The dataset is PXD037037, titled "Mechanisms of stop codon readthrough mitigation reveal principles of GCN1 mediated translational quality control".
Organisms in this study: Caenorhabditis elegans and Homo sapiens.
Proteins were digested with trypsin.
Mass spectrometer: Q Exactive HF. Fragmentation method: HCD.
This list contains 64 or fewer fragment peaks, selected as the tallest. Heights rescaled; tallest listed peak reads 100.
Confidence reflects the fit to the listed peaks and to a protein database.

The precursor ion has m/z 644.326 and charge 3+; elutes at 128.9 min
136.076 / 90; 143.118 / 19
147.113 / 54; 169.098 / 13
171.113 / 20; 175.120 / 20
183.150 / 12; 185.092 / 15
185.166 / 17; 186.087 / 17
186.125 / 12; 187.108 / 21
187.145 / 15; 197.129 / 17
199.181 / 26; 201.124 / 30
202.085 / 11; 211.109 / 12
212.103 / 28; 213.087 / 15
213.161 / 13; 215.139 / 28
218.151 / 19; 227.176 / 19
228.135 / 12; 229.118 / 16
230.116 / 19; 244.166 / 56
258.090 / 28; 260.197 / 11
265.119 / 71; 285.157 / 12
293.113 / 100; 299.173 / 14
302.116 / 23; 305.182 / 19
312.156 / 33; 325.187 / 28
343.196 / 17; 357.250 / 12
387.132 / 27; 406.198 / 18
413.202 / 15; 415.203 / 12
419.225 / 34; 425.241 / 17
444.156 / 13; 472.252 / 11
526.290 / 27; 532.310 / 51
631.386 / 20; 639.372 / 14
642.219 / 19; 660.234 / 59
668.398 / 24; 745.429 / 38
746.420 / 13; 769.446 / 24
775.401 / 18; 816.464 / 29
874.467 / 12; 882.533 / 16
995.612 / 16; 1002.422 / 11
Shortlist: {"QTIPC(+57.02)EGTDLANVLNSAK": 0.99}
Matched intensity: 35% | Bonds covered: 11 of 17 | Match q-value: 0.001 | Protein's organism: Caenorhabditis elegans | Observed mass: 1929.956 Da | Order not fixed by the main ion series: Q1-T2, P4-D9
Identified fragments: 147.11 y1 | 201.12 y2-NH3 | 212.10 b2-H2O | 213.09 b2-NH3 | 218.15 y2 | 230.12 b2 | 285.16 internal-ANV | 299.17 internal-LAN | 305.18 y3 | 325.19 b3-H2O | 343.20 b3 | 387.13 internal-PC(+57.02)E | 419.23 y4 | 444.16 internal-PC(+57.02)EG | 532.31 y5 | 631.39 y6 | 660.23 internal-PC(+57.02)EGTD | 745.43 y7 | 816.46 y8 | 1002.42 b9